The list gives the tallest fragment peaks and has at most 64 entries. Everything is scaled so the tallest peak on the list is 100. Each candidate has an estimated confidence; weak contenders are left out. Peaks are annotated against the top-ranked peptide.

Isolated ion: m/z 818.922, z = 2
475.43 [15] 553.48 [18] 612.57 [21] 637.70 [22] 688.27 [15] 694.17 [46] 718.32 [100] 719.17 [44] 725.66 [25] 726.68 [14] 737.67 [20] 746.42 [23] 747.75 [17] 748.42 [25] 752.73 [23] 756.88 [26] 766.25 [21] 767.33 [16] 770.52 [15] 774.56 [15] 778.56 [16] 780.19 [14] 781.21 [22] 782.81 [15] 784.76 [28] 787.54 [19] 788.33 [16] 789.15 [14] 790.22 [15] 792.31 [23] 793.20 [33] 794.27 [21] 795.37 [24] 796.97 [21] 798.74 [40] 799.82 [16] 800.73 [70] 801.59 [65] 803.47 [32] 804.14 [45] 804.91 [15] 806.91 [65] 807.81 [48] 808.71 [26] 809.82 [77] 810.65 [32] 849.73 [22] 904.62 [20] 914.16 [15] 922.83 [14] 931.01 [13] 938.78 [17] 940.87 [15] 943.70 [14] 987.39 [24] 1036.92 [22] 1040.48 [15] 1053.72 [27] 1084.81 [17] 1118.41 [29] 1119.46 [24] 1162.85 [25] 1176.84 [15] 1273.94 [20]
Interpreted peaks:
  475.43 y4
  612.57 y5
  637.70 y11²⁺
  694.17 y12²⁺
  725.66 y6
  726.68 y6+i
  809.82 p-H2O²⁺
  938.78 y8
  1053.72 y9
  1162.85 b10
  1273.94 y11
First choice: YSIGYDNVLHSIQK, near certain
Mods: none
Bond coverage: 7 of 13
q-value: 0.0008
Protein match: Protoporphyrinogen oxidase (SELMODRAFT_271323, D8S5L9)
Residues: 450-463

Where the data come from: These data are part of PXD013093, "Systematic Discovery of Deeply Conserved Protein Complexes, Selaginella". Organism: Selaginella moellendorffii. Experimental condition: run type: fraction series; material: green tissue; extract: native protein extract, size exclusion chromatography; fraction: SEC fraction 23. Protein cleavage by trypsin. The peptides were measured on Orbitrap Fusion Lumos. Fragments were measured at unit resolution, so match them within 0.5 m/z.